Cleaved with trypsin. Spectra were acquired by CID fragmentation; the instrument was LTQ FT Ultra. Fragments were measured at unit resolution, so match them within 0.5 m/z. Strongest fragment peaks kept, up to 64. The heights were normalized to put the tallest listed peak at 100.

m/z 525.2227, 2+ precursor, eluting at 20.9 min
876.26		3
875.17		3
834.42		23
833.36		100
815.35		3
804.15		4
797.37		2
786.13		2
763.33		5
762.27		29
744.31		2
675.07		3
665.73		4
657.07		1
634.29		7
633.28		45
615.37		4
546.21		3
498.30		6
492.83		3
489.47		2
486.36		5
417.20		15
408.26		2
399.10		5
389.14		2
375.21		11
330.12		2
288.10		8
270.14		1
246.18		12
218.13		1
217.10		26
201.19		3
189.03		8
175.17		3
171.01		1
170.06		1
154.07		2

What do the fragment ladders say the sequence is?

With m/z 525.2227 and charge 2+, the precursor has a neutral mass of 1048.431 Da.

For the y series, read from the C-terminus and start from water plus a proton (19.018):
y1 175.17: +156.15 = R
y2 246.18: +71.01 = A
y3 375.21: +129.03 = E
y5 633.28: +258.07 = tentatively E + E
y6 762.27: +128.99 = E
y7 833.36: +71.09 = A
Subtract the last y ion from the whole peptide (MH+): 216.08 = possibly D + T, or E + S

b series | from N-terminus | start H+ (1.007):
b2 217.10: +216.09 = possibly D + T, or E + S
b3 288.10: +71.00 = A
b4 417.20: +129.10 = E
b5 546.21: +129.01 = E
b7 804.15: +257.94 = tentatively E + E
From the final b ion to the full peptide (MH+, water subtracted): 227.28 = possibly A + R, or K/Q + V, or L/I + N

Across the two ladders, b 546.21 to the complement of y 375.21: 129.03 = E

From these steps alone: (216.09 Da)AEEEEAR.

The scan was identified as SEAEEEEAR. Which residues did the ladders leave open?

216.09: SE, 216.075 by calculation
The peptide's calculated mass is 1048.431 Da.

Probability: 0.99
Peak assignments: 175.17 = y(1) | 246.18 = y(2) | 375.21 = y(3) | 633.28 = y(5) | 762.27 = y(6) | 833.36 = y(7) | 217.10 = b(2) | 288.10 = b(3) | 417.20 = b(4) | 546.21 = b(5) | 804.15 = b(7) | 486.36 = y(4)-H2O | 615.37 = y(5)-H2O | 744.31 = y(6)-H2O | 815.35 = y(7)-H2O | 270.14 = b(3)-H2O | 399.10 = b(4)-H2O | 189.03 = a(2) | 389.14 = a(4) | 634.29 = y(5) isotope | 763.33 = y(6) isotope | 834.42 = y(7) isotope